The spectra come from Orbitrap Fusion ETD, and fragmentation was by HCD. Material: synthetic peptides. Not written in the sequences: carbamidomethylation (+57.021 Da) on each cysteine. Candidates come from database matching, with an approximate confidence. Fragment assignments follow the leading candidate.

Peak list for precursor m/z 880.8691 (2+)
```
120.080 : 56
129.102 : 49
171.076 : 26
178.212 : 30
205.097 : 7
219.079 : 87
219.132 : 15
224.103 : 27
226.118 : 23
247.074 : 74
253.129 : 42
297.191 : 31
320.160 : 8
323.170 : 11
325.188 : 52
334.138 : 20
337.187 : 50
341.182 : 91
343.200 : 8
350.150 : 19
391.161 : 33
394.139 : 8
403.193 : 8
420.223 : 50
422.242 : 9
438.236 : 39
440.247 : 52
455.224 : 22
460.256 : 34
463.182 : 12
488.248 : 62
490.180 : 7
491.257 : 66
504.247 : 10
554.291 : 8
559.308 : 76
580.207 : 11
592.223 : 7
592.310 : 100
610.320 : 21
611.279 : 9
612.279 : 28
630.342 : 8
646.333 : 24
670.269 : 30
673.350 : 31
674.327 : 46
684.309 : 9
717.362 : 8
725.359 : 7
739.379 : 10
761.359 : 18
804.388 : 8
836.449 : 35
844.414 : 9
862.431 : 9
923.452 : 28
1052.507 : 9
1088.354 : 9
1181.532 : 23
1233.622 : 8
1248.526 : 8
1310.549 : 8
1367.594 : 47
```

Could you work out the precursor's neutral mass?
1759.724 Da, where the mass equals 2 times (m/z − 1.00728).

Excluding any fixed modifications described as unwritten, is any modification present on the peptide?
None to report.

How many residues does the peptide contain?
The peptide is 15 residues long.

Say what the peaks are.
219.132 y(2) +VT, 559.308 y(5) +PDK, 673.350 y(6) +N, 923.452 y(8) +SY, 1052.507 y(9) +E, 1181.532 y(10) +E, 1310.549 y(11) +E, 1367.594 y(12) +G, 684.309 y(12)++, 247.074 b(2) +DM, 394.139 b(3) +F, 580.207 b(5) +GE, 219.079 a(2), 334.138 int. FGE, 341.182 int. PDK, 343.200 int. DKV, 440.247 int. PDKV, 455.224 int. NPDK, 463.182 int. FGEE, 120.080 immonium F

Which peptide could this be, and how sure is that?
DMFGEEESYNPDKVT
Match confidence: firm
Other contenders: n/a

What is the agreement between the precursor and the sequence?
Computed m/z 880.8696, giving -0.6 ppm error.

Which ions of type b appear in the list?
b2, b3 and b5.

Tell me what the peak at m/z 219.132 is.
m/z 219.132 is y(2): the last 2 residues (VT), charge 1+.